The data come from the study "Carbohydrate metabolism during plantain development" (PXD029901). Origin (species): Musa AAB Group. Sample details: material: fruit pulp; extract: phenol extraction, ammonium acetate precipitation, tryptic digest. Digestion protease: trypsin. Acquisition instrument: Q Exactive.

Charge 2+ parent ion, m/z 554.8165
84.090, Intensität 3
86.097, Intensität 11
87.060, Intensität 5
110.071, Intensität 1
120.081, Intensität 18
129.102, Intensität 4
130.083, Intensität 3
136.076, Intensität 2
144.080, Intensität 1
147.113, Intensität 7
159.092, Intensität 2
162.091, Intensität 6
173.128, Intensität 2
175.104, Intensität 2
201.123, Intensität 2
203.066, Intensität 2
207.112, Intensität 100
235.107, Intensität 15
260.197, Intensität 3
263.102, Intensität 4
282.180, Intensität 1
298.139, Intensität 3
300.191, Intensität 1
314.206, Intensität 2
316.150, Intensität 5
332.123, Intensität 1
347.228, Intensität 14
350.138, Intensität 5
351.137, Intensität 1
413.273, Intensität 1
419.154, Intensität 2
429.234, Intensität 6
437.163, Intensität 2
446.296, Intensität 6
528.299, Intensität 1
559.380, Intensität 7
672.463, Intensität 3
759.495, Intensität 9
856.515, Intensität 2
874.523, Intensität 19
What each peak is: 147.11 -> y1+, 260.20 -> y2+, 347.23 -> y3+, 446.30 -> y4+, 559.38 -> y5+, 672.46 -> y6+, 759.50 -> y7+, 874.52 -> y8+, 235.11 -> b2+, 350.14 -> b3+, 437.16 -> b4+, 129.10 -> y1-H2O+, 856.52 -> y8-H2O+, 332.12 -> b3-H2O+, 419.15 -> b4-H2O+, 207.11 -> a2+, 173.13 -> internal-SL-CO, 201.12 -> internal-SL, 203.07 -> internal-DS, 263.10 -> internal-FD, 282.18 -> internal-LVS-H2O, 298.14 -> internal-DSL-H2O, 300.19 -> internal-LVS, 314.21 -> internal-SLL, 316.15 -> internal-DSL, 413.27 -> internal-SLLV, 429.23 -> internal-DSLL, 86.10 -> L/I immonium, 120.08 -> F immonium
Candidate: SFDSLLVSLK (secure)
Modifications: none
Calculated mass: 1107.6176 Da
Cleavages seen: 8 of 9
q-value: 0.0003
Source protein: (wild Malaysian banana) hypothetical protein (GSMUA_78010.1, A0A804I604)
Protein positions: 418-427